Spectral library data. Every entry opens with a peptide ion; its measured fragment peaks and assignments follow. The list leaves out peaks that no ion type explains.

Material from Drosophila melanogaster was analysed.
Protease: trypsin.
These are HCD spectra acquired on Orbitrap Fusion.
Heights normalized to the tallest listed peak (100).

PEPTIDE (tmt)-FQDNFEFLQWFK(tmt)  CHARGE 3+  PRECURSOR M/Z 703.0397
MZ=1399.688, rel_int=5, annotation=b9 isotope
MZ=1398.683, rel_int=4, annotation=b9
MZ=1270.626, rel_int=4, annotation=b8
MZ=1158.547, rel_int=36, annotation=b7 isotope
MZ=1157.544, rel_int=32, annotation=b7
MZ=1129.551, rel_int=12, annotation=a7
MZ=1010.477, rel_int=88, annotation=b6
MZ=982.482, rel_int=18, annotation=a6
MZ=950.564, rel_int=4, annotation=y5
MZ=881.435, rel_int=34, annotation=b5
MZ=853.439, rel_int=15, annotation=a5
MZ=837.481, rel_int=22, annotation=y4
MZ=820.454, rel_int=25, annotation=y4-NH3
MZ=819.470, rel_int=5, annotation=y4-H2O
MZ=734.366, rel_int=61, annotation=b4
MZ=709.422, rel_int=66, annotation=y3
MZ=620.323, rel_int=35, annotation=b3
MZ=523.343, rel_int=100, annotation=y2
MZ=505.296, rel_int=18, annotation=b2
MZ=377.238, rel_int=20, annotation=b1
MZ=376.275, rel_int=82, annotation=y1
MZ=349.243, rel_int=5, annotation=a1
MZ=277.118, rel_int=6, annotation=internal FE
MZ=261.159, rel_int=5, annotation=internal FL
MZ=242.150, rel_int=8, annotation=internal LQ
MZ=233.165, rel_int=11, annotation=internal FL-CO
MZ=230.170, rel_int=48, annotation=cleaved tag
MZ=159.092, rel_int=25, annotation=imm(W)
MZ=120.081, rel_int=92, annotation=imm(F)
Confidence: 0.99